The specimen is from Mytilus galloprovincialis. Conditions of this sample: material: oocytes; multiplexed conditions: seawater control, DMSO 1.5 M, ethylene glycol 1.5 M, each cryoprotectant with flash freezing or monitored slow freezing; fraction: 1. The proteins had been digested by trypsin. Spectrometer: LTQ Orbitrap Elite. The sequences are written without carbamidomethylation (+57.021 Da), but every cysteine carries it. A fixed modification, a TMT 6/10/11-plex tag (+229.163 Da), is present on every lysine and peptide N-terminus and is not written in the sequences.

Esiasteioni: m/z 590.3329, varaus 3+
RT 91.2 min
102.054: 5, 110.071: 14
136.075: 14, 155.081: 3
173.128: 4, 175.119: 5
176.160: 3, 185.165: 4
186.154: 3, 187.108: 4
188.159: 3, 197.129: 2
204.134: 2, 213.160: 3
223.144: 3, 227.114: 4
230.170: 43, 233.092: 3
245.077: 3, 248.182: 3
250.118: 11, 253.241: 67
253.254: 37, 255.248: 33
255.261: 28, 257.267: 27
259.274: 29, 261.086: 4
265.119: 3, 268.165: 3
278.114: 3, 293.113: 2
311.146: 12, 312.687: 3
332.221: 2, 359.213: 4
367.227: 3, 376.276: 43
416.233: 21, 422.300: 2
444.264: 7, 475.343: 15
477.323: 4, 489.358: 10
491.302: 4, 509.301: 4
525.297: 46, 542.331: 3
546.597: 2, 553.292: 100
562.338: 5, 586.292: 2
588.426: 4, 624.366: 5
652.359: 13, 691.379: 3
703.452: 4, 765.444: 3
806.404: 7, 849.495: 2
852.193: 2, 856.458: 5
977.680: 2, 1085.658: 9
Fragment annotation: 376.28 [y1], 491.30 [y2], 562.34 [y3], 691.38 [y4], 806.40 [y5], 359.21 [b1], 416.23 [b2], 553.29 [b3], 652.36 [b4], 765.44 [b5], 525.30 [a3], 624.37 [a4], 102.05 [E immonium], 110.07 [H immonium], 230.17 [whole tag]
Ranking: {"EGHVLVVDEADK": 0.99}
Chemical formula: C72[13C]8H131N17[15N]2O25
Bonds covered: 10 of 11
Source protein: von Willebrand factor A domain-containing protein 8 (MGAL_10B043126, A0A8B6DXY2)
Protein positions: 821-832
Species: Mytilus galloprovincialis
Stretches of unproven order: none